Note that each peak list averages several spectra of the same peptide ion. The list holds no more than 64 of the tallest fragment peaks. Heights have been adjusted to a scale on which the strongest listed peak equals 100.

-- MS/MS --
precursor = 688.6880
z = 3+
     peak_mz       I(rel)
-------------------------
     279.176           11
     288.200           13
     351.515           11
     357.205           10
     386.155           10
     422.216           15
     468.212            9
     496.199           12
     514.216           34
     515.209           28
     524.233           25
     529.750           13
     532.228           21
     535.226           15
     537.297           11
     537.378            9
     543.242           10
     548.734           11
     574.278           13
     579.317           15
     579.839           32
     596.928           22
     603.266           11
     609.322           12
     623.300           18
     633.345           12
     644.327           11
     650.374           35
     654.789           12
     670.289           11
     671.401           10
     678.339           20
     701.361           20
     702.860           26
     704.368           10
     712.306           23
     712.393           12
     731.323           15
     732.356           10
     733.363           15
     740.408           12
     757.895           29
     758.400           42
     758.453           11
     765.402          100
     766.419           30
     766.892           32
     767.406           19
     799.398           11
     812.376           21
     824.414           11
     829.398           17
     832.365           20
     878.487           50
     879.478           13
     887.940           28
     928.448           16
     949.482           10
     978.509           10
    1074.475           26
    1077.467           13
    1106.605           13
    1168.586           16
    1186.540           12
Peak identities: y4 = 537.297, y5 +I = 650.374, y6 +D = 765.402, y7 +L = 878.487, y9 +DL = 1106.605, y13²⁺ = 766.892, b6 = 532.228, b9 +PTV = 829.398, b12 +EDL = 1186.540, y3-NH3 = 357.205, y5-NH3 = 633.345, y10-H2O²⁺ = 609.322, y13-H2O²⁺ = 757.895, y13-NH3²⁺ = 758.400, b5-H2O = 386.155, b6-H2O = 514.216, b6-NH3 = 515.209, b8-H2O = 712.306, b9-NH3 = 812.376, y13²⁺ 13C = 767.406, y7 13C = 879.478
Best match: TSASGQPTVEDLLDIYNIK
Match confidence: 0.90
Alternative assignments: n/a
Elemental formula: C90H146N22O33
Calculated monoisotopic mass: 2063.0423 Da
Cleavages seen: 7 of 18

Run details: Source organism: Zea mays. Ions fragmented via CID.